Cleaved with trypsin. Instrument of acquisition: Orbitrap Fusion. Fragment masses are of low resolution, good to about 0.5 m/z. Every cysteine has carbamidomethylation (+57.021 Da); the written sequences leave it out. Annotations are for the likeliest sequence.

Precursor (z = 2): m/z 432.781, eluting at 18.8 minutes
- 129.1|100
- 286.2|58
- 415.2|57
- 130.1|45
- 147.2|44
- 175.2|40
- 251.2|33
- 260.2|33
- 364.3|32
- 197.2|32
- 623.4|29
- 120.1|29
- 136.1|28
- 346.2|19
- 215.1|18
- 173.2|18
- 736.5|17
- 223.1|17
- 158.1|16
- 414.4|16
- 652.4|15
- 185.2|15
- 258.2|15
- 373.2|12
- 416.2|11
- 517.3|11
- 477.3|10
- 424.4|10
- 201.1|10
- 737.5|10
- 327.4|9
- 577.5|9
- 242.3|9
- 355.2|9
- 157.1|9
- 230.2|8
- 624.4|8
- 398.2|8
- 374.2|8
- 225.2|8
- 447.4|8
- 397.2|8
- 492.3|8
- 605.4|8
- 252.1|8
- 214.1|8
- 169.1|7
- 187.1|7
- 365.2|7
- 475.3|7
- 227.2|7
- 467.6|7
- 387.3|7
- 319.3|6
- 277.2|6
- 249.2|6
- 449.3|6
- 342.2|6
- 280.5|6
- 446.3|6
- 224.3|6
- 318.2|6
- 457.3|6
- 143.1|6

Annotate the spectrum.
y(1)-H2O = 129.1; y(1) = 147.2; y(2) = 260.2; y(5) = 623.4; immonium Y = 136.1; y(6) = 736.5; y(3) = 373.2; y(6) iso1 = 737.5; b(2) = 242.3; y(3)-H2O = 355.2; y(5) iso1 = 624.4; b(2)-NH3 = 225.2; b(4) = 492.3; a(2) = 214.1; b(4)-NH3 = 475.3

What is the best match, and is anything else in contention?
1. KISYILK: 0.99

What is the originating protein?
Large ribosomal subunit protein uL30 (rpmD, P57573), residues 49 to 55.

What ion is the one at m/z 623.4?
The signal at m/z 623.4 is annotated y(5): the last 5 residues (SYILK), charge 1+.

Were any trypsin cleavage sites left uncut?
Cleavage was missed after K1, for a total of 1.